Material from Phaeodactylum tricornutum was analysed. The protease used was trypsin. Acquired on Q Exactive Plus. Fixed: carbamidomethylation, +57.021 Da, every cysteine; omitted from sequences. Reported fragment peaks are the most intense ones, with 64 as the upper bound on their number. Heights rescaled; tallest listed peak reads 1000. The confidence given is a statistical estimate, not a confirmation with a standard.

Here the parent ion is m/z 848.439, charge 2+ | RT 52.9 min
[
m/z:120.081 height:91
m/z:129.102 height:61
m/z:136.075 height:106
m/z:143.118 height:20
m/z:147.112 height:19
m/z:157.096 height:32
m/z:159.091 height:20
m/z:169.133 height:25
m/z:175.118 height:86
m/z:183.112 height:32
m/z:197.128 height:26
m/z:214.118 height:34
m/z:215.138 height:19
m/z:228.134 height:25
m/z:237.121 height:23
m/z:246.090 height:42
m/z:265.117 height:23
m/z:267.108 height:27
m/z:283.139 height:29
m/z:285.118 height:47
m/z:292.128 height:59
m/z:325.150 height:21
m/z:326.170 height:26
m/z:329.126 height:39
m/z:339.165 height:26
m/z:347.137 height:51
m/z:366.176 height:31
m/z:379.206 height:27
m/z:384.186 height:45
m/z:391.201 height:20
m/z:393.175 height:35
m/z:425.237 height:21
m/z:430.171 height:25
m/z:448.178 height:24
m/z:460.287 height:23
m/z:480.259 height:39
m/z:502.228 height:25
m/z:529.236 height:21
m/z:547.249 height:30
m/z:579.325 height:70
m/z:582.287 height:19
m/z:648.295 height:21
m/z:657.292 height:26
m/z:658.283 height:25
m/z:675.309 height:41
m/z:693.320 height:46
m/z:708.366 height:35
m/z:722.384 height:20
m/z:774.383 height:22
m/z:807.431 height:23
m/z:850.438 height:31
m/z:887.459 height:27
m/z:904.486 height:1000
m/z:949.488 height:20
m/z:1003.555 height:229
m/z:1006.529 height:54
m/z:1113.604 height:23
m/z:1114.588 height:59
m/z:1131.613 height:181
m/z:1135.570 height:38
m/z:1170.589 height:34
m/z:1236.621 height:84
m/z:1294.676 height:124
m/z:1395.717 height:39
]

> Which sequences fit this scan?
VGGSTYQVPVEVTGFR
Chance of being right: 0.99
Not ruled out: none close

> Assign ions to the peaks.
y1 +R at 175.118; y3 +GF at 379.206; y4 +T at 480.259; y5 +V at 579.325; y6 +E at 708.366; y7 +V at 807.431; y8 +P at 904.486; y9 +V at 1003.555; y10 +Q at 1131.613; y11 +Y at 1294.676; y12 +T at 1395.717; b2 +VG at 157.096; b3 +G at 214.118; b7 at 693.320; y8-NH3 at 887.459; y10-H2O at 1113.604; y10-NH3 at 1114.588; b4-H2O at 283.139; b5-H2O at 384.186; b6-H2O at 547.249; b7-H2O at 675.309; b8-H2O at 774.383; a2 at 129.102; VP-CO internal at 169.133; VP internal at 197.128; QV internal at 228.134; TY-CO internal at 237.121; TY internal at 265.117; YQ internal at 292.128; PVE internal at 326.170; TYQ internal at 393.175; VPVE internal at 425.237; imm F at 120.081; imm Y at 136.075